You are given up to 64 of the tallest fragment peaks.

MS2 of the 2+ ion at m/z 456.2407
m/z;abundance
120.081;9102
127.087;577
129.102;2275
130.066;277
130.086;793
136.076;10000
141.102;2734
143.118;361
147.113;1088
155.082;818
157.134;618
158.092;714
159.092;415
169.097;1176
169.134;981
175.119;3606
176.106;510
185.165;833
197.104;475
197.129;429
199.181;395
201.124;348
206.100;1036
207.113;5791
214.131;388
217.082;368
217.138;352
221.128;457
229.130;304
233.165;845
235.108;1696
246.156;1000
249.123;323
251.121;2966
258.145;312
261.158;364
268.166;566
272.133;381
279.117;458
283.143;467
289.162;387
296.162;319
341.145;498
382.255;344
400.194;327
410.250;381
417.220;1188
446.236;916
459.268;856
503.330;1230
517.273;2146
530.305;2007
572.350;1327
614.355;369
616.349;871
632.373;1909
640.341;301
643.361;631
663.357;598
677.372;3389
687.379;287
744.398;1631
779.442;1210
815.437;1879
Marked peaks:
- y1, 175.119
- y2, 289.162
- y3, 417.220
- y4, 530.305
- y5, 677.372
- b2, 235.108
- y1-NH3, 158.092
- y2-NH3, 272.133
- y3-NH3, 400.194
- a2, 207.113
- FL-CO internal, 233.165
- FL internal, 261.158
- Imm-F, 120.081
- Imm-Y, 136.076
Sequence: AYFLQNR (99%)
Modified residues: none; Formula: C42H62N12O11; Theoretical neutral mass: 910.4661 Da; Intensity explained: 49%

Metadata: Proteolysis: trypsin. The fragmentation method was HCD, and the measurements were made on Q Exactive HF.